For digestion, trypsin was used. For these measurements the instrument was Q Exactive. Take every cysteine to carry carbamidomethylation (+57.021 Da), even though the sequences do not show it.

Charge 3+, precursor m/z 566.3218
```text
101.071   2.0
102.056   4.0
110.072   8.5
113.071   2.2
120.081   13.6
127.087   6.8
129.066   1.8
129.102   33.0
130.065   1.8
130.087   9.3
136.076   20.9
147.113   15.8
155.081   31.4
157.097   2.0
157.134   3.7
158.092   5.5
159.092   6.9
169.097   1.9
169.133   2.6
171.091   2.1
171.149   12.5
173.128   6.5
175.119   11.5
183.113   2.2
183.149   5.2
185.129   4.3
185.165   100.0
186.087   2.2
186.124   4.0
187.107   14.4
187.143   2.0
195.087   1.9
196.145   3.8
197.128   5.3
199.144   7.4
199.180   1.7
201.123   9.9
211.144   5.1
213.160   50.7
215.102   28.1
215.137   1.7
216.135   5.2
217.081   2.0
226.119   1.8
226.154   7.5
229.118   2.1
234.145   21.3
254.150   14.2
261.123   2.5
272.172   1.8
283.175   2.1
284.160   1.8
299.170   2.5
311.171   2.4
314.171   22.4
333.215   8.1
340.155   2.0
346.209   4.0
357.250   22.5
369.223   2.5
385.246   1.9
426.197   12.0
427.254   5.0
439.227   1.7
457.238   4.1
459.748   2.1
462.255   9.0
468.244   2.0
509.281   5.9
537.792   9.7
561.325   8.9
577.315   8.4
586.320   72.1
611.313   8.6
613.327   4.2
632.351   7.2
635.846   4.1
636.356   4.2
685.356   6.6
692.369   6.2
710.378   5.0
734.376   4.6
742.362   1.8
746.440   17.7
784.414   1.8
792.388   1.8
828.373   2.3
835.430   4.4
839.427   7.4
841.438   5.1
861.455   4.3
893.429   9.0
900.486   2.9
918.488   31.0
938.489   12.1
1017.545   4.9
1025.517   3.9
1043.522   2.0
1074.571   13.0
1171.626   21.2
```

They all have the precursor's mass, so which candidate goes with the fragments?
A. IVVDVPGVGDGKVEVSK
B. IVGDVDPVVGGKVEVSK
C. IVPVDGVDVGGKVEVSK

IVVDVPGVGDGKVEVSK, listed as A.

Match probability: 99%
Fragment ions:
imm E 102.056
int PG-CO 127.087
y1-H2O 129.102
y1-NH3 130.087
y1 147.113
int PG 155.081
int GV 157.097
int VS-H2O 169.097
int VP-CO 169.133
int VV-CO 171.149
a2 185.165
int GK 186.124
int VS 187.107
int VP 197.128
int VV 199.144
int VE-CO 201.123
b2 213.160
int VD 215.102
y2-H2O 216.135
int VE 229.118
y2 234.145
int VPG 254.150
int PGVG 311.171
int VVD 314.171
y3 333.215
int PGVGD 426.197
b4 427.254
y9++ 459.748
y4 462.255
y10++ 509.281
y11++ 537.792
y5 561.325
y12-H2O++ 577.315
y12++ 586.320
y13++ 635.846
y15-NH3++ 734.376
y7 746.440
y8 861.455
y9-H2O 900.486
y9 918.488
y10 1017.545
y11 1074.571
y12 1171.626